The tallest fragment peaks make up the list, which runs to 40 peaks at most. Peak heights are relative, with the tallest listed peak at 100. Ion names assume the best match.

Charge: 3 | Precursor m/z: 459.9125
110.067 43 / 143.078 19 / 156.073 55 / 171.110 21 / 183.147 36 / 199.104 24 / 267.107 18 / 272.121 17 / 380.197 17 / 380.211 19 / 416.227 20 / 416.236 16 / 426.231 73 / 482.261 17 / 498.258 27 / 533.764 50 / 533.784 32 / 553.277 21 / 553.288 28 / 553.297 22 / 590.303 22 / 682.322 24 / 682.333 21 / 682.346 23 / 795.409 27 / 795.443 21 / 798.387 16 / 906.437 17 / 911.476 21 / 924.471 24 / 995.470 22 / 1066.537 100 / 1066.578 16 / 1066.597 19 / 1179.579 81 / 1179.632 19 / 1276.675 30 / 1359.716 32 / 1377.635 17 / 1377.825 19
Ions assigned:
156.073 → y1
416.227 → y3
553.288 → y4
682.333 → y5
795.409 → y6
924.471 → y7
995.470 → y8
498.258 → y8²⁺
1066.537 → y9
533.764 → y9²⁺
1179.632 → y10
590.303 → y10²⁺
1276.675 → y11
426.231 → y11³⁺
199.104 → b2
906.437 → y7-H2O
171.110 → a2
143.078 → int(AA)
267.107 → int(EH)
272.121 → int(AAE)
380.197 → int(IEH)
482.261 → int(PIAAE)
Hits:
* TPIAAEIEHFIH	0.99
Mods: none
Formula: C64H96N16O18
Theoretical neutral mass: 1376.7089 Da
Explained intensity: 58%
Cleavages seen: 10 of 11
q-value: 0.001
Neutral mass: 1376.716 Da
Stretches of unproven order: F10-I11

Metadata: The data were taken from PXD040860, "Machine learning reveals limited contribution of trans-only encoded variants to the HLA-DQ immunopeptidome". Taxonomy: Homo sapiens. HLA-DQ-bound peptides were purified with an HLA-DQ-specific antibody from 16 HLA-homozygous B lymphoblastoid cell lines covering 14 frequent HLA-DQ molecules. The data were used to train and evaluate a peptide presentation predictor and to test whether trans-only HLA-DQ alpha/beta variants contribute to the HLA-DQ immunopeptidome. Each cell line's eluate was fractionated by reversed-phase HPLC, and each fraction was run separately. The spectra come from peptides that were not subjected to protease digestion. The mass spectrometer used for acquisition was TripleTOF 5600.